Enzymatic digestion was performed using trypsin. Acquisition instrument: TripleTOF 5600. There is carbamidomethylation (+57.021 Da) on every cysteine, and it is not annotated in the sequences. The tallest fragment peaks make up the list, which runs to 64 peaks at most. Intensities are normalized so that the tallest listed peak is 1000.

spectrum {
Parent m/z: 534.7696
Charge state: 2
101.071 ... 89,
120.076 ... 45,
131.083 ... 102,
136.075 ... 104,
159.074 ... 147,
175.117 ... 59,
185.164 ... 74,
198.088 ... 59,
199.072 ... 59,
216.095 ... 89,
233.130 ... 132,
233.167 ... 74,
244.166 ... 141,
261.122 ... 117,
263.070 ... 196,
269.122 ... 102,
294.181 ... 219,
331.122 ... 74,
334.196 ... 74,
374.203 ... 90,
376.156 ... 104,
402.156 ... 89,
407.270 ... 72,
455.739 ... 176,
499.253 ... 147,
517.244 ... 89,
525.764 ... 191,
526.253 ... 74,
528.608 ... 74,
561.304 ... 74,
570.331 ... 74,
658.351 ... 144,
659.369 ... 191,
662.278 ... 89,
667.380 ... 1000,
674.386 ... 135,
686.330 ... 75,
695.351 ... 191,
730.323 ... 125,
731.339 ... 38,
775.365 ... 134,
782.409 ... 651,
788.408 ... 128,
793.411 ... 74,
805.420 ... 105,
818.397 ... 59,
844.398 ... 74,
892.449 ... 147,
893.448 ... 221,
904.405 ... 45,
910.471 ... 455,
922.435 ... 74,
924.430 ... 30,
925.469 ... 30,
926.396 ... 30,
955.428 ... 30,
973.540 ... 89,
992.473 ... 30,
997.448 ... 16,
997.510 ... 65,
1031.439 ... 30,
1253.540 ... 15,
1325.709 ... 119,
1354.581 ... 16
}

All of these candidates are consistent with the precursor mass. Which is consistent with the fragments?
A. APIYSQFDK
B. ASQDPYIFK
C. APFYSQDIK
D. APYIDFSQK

Choice B (ASQDPYIFK).

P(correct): 99%
Annotation:
ion	m/z
y5	667.380
y6	782.409
y7	910.471
y7-NH3	893.448
y2	294.181
p-H2O++	525.764
y7++	455.739
b2	159.074
y8++	499.253
y7-H2O	892.449
b7	775.365
int. PY-CO	233.130
int. PY	261.122
Y immonium	136.075
a2	131.083
b3-H2O	269.122
b6	662.278
Q immonium	101.071
b4	402.156
y5++	334.196
p-NH3++	526.253
y4	570.331
b8	922.435
y3	407.270
y8	997.510
b8-H2O	904.405